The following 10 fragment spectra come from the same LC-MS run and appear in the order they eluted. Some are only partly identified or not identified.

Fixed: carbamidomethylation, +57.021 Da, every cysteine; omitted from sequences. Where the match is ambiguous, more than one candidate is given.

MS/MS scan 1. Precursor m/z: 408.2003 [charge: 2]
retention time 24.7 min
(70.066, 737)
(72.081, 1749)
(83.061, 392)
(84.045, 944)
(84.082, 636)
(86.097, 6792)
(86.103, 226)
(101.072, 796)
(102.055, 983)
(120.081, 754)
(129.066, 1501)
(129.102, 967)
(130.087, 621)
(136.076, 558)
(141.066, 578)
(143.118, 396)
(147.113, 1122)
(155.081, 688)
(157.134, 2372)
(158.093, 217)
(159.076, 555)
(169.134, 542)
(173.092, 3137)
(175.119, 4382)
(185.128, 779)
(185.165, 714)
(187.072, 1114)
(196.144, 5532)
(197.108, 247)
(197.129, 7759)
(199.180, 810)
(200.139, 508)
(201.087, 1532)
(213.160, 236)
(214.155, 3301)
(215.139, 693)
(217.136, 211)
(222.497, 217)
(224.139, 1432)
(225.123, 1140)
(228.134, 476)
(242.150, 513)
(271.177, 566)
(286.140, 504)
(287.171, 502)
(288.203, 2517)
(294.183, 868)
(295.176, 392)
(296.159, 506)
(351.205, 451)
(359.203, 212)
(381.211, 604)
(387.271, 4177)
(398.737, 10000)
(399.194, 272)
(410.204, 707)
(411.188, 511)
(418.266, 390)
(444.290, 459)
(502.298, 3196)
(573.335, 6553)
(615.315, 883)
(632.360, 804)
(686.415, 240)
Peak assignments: none
Best candidate: unknown

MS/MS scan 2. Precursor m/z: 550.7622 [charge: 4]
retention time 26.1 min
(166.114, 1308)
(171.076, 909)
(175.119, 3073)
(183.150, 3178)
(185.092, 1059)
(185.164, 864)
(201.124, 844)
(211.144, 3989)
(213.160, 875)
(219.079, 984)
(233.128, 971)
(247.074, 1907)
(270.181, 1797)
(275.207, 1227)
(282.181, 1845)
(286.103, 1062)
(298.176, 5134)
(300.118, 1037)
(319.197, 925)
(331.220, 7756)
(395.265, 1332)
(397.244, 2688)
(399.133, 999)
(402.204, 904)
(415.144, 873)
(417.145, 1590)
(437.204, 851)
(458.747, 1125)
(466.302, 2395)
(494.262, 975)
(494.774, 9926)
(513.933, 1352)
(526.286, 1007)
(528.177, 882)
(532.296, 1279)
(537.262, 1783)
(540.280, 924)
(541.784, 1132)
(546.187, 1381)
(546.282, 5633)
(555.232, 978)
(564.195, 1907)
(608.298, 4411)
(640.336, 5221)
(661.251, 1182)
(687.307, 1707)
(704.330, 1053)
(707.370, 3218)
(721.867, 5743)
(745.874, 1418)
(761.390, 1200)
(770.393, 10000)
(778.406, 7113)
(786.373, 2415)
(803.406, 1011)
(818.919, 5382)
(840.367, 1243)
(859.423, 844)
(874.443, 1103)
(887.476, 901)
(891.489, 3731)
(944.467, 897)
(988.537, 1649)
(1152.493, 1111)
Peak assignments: 275.207 y2 +KK; 532.296 y8++; 640.336 y10++ +SE; 721.867 y11++ +Y; 770.393 y12++ +P; 513.933 y12+++; 818.919 y13++ +P; 546.282 y13+++; 247.074 b2 +MD; 564.195 b5 +STE; 661.251 b6 +P; 761.390 y12-H2O++; 874.443 y14-H2O++; 417.145 b4-H2O; 546.187 b5-H2O; 219.079 a2
Best candidate: MDSTEPPYSENRFEEIKK (0.90)
PTMs: none
Elemental formula: C95H146N24O34S
Probable co-eluting peptide: IPIAVATSSSR [z=2] - 175.119 y1; 211.144 b2; 395.265 b4; 537.262 y5; 608.298 y6; 707.370 y7; 778.406 y8; 891.489 y9; 988.537 y10

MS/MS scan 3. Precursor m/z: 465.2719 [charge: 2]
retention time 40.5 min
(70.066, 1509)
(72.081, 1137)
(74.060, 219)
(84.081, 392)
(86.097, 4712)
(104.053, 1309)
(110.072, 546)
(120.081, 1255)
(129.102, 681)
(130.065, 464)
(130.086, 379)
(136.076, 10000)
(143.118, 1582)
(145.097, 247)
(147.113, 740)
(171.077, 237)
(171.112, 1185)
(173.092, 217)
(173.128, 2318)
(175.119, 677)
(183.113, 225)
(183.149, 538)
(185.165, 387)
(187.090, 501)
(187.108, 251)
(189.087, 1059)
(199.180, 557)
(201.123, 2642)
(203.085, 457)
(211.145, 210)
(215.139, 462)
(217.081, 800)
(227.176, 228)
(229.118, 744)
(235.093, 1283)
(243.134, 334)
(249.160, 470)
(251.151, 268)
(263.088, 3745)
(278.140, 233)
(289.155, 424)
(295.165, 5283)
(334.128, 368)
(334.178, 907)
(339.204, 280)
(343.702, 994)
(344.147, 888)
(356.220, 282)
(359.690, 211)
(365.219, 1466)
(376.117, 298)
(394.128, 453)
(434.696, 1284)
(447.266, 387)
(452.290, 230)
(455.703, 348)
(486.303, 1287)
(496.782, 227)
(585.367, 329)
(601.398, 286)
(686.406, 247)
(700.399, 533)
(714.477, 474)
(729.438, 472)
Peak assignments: none
Best candidate: no confident match

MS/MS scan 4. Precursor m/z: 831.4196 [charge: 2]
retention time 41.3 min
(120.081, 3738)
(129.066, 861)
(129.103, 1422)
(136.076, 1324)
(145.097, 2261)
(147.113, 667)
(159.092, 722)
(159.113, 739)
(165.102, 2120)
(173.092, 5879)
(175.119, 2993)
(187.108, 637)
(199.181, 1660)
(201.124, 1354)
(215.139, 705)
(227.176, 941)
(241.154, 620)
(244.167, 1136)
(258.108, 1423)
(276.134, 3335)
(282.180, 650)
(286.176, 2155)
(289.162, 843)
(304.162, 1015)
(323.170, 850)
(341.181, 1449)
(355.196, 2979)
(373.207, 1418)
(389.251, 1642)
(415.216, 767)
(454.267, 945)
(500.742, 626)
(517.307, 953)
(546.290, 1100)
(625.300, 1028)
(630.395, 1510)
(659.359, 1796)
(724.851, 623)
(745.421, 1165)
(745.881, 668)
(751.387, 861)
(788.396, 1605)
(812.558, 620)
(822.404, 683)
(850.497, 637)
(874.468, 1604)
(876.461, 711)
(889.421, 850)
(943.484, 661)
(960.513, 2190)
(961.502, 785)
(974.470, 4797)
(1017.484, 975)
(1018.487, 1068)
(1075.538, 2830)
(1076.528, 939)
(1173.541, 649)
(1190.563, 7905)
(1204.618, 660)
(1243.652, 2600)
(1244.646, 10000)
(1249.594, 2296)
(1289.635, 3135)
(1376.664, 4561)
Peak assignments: none
Best candidate: no reliable match

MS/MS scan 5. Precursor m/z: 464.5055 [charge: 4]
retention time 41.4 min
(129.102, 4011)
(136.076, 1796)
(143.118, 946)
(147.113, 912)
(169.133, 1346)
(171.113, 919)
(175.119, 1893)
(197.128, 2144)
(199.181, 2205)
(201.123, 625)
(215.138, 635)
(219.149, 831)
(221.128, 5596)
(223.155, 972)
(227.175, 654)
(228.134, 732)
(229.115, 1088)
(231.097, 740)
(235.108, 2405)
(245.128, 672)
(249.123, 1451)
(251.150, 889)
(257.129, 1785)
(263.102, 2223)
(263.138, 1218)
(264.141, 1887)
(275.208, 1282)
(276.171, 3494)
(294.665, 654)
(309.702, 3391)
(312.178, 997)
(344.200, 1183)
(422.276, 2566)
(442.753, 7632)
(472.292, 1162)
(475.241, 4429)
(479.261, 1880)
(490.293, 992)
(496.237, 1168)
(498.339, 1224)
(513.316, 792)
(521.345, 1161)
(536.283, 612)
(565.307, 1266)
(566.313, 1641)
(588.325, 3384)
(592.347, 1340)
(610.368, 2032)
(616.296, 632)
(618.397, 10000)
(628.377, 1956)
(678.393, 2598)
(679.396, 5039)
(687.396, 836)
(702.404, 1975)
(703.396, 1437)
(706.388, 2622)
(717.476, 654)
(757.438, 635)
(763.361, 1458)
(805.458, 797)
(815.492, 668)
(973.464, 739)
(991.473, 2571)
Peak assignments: 147.113 y1 +K; 275.208 y2 +K; 422.276 y3 +F; 521.345 y4 +V; 618.397 y5 +P; 309.702 y5++; 276.171 b2 +FK; 763.361 b6; 991.473 b8 +ID; 496.237 b8++; 129.102 y1-H2O; 973.464 b8-H2O; 344.200 int(FVP); 472.292 int(PVFK)
Best candidate: FKQETEIDFVPVFKK (0.99)
PTMs: none
Elemental formula: C89H135N19O24
Taxon: Psylliodes chrysocephalus

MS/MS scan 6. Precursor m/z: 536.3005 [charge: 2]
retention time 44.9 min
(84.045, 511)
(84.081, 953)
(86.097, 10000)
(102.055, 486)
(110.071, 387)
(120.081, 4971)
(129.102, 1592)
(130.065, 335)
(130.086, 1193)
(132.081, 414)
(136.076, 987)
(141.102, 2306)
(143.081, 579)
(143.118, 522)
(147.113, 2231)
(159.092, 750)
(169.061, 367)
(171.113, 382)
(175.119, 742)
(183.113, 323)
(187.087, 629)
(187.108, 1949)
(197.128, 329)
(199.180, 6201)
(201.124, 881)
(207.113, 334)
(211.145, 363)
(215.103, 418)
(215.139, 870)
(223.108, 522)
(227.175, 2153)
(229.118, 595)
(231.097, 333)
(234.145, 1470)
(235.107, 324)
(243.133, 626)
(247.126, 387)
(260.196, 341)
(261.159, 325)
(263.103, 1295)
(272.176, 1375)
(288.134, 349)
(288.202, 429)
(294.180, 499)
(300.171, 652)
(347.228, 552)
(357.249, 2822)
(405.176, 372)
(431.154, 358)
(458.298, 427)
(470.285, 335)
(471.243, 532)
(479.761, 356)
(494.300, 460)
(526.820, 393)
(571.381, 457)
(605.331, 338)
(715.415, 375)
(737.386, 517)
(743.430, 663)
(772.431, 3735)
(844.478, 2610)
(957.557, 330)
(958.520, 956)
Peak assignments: 175.119 y1 +R; 288.202 y2 +L; 715.415 y6; 772.431 y7 +G; 958.520 y8 +W; 479.761 y8++; 300.171 b2 +LW; 471.243 y8-NH3++; 272.176 a2; 84.045 imm(E-H2O); 86.097 imm(L/I); 102.055 imm(E); 159.092 imm(W)
Best candidate: LWGGQLELR (0.60)
Probable co-eluting peptide: LLTGDLTPLK [z=2] - 147.113 y1; 227.175 b2; 260.196 y2; 357.249 y3; 458.298 y4; 571.381 y5; 743.430 y7; 844.478 y8

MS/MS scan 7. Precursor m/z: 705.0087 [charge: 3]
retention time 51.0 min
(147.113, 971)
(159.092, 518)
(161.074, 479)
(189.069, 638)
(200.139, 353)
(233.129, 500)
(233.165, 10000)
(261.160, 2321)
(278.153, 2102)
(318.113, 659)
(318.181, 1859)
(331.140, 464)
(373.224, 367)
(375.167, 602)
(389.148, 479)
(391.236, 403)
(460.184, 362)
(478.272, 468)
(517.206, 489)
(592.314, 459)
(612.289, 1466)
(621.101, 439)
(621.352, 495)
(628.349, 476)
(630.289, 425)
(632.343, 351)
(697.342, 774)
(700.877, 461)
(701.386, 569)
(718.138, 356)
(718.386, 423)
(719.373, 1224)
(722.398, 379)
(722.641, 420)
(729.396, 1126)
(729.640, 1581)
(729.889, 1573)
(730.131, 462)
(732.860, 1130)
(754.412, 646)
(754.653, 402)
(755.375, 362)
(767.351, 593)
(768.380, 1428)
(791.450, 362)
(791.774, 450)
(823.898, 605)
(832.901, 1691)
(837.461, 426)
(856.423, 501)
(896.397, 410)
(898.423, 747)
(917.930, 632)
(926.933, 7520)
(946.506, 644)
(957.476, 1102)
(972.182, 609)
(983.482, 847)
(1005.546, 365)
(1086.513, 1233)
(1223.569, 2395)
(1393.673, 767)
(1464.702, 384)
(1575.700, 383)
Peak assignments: none
Best candidate: none found

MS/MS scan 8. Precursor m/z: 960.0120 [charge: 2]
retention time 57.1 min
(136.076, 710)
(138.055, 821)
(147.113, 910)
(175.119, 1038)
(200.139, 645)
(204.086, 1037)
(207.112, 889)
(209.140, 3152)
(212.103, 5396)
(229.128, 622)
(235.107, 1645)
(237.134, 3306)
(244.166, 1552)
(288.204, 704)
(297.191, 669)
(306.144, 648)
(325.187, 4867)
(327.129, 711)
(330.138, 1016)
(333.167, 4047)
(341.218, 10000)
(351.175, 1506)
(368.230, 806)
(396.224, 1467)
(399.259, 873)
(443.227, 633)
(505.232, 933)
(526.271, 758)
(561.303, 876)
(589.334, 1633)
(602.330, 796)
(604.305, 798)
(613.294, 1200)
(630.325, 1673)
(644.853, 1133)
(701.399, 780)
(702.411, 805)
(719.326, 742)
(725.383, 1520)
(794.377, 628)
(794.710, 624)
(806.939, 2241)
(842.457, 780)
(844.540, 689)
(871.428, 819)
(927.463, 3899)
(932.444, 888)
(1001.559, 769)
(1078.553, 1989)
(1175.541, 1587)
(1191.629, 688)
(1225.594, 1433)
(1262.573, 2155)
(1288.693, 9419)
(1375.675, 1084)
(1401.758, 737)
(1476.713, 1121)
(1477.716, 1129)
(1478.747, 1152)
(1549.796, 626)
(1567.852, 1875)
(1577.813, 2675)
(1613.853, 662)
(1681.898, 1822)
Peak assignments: none
Best candidate: none found

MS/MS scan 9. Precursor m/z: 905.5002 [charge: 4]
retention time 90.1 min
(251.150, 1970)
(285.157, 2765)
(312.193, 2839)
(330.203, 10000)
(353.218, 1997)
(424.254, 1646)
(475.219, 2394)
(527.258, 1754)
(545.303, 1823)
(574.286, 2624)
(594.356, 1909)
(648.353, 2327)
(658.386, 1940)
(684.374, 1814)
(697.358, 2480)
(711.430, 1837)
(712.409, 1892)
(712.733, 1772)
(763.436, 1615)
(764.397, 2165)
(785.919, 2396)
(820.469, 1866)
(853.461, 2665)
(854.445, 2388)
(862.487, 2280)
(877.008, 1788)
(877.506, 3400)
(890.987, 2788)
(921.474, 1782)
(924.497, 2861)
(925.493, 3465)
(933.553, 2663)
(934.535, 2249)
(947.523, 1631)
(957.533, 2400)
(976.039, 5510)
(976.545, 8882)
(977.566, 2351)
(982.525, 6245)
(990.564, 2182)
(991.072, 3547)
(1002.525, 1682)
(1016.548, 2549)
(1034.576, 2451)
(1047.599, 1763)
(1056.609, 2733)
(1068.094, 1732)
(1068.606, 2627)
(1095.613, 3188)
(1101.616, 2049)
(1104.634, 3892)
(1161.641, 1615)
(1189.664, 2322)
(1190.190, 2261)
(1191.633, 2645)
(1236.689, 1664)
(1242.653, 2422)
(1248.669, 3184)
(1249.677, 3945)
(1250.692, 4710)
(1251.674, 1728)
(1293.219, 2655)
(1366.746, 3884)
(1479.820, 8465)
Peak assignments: 925.493 y8; 982.525 y9 +G; 1095.613 y10 +I; 1242.653 y11 +F; 976.545 y18++; 1293.219 y25++; 862.487 y25+++; 251.150 b2 +HL; 921.474 b8; 1034.576 b9 +I; 785.919 b15++; 890.987 b17++ +PI; 947.523 b18++ +I; 976.039 b19++ +G; 1068.094 b21++ +LA; 712.409 b21+++; 820.469 y7-H2O; 1101.616 y21-NH3++; 1016.548 b9-H2O
Best candidate: HLNELADKIPGPDGLPIIGLALEFIGSSSEIFKK (0.90)
PTMs: none
Elemental formula: C167H268N40O49
Taxon: Psylliodes chrysocephalus

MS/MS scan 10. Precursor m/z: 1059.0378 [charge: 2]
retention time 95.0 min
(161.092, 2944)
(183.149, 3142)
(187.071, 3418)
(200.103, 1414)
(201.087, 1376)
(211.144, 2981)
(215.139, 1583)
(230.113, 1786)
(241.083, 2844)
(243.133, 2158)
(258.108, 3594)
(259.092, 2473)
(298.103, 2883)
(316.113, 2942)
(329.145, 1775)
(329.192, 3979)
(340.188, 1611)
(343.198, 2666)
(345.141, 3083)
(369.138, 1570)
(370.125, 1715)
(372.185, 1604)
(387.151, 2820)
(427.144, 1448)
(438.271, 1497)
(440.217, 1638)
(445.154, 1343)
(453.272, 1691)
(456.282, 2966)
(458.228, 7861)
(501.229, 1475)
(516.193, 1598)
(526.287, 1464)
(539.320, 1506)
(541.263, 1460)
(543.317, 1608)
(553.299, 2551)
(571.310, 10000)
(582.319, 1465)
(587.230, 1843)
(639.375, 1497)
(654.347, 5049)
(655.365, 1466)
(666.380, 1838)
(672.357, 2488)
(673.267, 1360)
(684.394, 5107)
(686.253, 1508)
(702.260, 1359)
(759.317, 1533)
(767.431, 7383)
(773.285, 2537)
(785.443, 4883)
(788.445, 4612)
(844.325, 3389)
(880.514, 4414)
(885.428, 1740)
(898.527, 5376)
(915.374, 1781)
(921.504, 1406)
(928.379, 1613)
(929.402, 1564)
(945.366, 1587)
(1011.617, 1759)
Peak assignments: none
Best candidate: no peptide assigned

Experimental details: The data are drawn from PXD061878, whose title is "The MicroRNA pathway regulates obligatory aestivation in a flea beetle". Source species: Psylliodes chrysocephalus. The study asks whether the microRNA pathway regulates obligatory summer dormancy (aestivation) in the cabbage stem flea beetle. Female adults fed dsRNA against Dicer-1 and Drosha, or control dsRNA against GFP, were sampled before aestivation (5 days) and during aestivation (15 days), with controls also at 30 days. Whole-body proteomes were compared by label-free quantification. Recorded for this sample: material: whole body, adult females (pool of 4). Proteolytic enzyme: trypsin. Note that the data were acquired on Q Exactive with HCD fragmentation.